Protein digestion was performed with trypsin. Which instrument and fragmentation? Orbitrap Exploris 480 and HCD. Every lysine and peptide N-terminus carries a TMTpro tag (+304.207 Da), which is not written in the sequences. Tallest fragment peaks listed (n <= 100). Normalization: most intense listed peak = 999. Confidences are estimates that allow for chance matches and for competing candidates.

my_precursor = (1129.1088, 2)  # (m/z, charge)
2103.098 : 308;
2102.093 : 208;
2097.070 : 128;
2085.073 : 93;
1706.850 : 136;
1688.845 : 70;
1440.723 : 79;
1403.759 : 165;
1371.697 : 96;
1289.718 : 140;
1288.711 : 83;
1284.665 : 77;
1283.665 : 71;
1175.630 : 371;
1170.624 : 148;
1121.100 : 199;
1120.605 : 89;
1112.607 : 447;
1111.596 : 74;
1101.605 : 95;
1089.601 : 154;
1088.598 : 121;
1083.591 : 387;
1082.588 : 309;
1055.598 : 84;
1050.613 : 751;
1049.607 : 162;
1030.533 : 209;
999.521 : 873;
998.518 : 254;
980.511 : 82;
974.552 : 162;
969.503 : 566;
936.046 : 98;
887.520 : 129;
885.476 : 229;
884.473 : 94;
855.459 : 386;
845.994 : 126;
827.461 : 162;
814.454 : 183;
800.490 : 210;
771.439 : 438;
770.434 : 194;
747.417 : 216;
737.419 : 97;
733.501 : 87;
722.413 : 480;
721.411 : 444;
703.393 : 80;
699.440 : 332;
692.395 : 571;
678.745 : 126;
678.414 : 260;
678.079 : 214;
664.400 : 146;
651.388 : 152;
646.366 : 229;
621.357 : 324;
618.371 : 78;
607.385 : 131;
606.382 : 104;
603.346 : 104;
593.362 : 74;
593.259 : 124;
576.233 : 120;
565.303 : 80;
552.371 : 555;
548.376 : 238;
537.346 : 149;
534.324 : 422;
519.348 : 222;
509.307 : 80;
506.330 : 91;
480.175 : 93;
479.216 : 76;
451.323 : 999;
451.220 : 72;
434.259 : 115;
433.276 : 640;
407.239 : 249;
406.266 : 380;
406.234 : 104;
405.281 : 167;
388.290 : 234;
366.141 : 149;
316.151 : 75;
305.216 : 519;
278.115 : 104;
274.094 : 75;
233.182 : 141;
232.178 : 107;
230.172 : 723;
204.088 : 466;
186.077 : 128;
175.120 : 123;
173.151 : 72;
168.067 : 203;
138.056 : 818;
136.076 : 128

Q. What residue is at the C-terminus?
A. Lysine, written K.

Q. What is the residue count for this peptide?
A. The peptide is 15 residues long.

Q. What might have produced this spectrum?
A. QTSAYNISNSSTFTK, probability 0.99

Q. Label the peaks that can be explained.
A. immonium Y = 136.08, whole tag = 305.22, a1 = 405.28, b1 = 433.28, y1 = 451.32, a2 = 506.33, b2 = 534.32, y2 = 552.37, a3 = 593.36, b3-18 = 603.35, b3 = 621.36, a4 = 664.40, b4 = 692.40, y3 = 699.44, y4 = 800.49, a5 = 827.46, b5 = 855.46, y5 = 887.52, b6 = 969.50, y6 = 974.55, b7 = 1082.59, b7+i = 1083.59, y7 = 1088.60, y7+i = 1089.60, parent-17(2+) = 1120.61, parent-17(2+)+i = 1121.10, y8 = 1175.63, b9 = 1283.67, b9+i = 1284.67, y9 = 1288.71

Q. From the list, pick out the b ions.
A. b1, b2, b3, b4, b5, b6, b7 and b9.